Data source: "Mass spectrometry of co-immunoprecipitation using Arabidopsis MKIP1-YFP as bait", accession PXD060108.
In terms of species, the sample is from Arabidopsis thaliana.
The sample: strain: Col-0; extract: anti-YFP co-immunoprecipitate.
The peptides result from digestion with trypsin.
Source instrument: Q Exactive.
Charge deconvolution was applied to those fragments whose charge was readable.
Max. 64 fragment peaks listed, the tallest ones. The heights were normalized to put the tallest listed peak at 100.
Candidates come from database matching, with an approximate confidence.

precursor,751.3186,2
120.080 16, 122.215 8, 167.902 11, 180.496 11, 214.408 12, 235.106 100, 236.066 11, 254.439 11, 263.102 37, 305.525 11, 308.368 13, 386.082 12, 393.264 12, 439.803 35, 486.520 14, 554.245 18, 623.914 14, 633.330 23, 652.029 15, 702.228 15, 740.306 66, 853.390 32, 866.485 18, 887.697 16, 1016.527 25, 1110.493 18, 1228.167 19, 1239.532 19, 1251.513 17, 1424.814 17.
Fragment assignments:
- y4+, 554.245
- y6+ +DA, 740.306
- y7+ +I, 853.390
- y9+ +EQ, 1110.493
- y10+ +E, 1239.532
- b2+ +DF, 263.102
- a2+, 235.106
- imm F, 120.080
Best hit: DFEEQIDAYDEK, probable, 90%
Molecular formula: C65H92N14O27 | Precursor error: -2.0 ppm | Measured neutral mass: 1500.623 Da